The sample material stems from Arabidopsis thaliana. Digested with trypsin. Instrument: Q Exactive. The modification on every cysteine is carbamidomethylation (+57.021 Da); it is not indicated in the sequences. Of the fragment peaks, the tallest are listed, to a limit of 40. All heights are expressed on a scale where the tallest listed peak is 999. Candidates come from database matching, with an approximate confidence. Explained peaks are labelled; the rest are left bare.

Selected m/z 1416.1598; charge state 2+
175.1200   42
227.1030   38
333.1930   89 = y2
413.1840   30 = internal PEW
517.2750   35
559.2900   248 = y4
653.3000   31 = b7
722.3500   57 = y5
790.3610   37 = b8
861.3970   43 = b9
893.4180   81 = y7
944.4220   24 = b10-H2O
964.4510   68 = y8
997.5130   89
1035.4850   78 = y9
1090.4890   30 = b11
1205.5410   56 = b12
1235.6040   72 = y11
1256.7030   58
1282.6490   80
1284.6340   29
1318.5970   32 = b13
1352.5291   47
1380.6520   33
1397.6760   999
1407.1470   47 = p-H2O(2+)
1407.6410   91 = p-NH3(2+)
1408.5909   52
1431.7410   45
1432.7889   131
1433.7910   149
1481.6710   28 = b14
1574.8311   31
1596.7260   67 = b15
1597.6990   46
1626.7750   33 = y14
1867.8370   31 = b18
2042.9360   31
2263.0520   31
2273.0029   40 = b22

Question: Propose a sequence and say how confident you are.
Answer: {"VGGTNHSHATQDLYDSIAAGNYPEWK": 0.99}

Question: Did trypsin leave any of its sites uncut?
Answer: It has none.

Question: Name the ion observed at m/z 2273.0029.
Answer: The signal at m/z 2273.0029 is annotated b22: the first 22 residues (VGGTNHSHATQDLYDSIAAGNY), charge 1+.

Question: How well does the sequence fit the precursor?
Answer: Using the theoretical m/z of 1416.1546, one obtains an error of +3.7 ppm.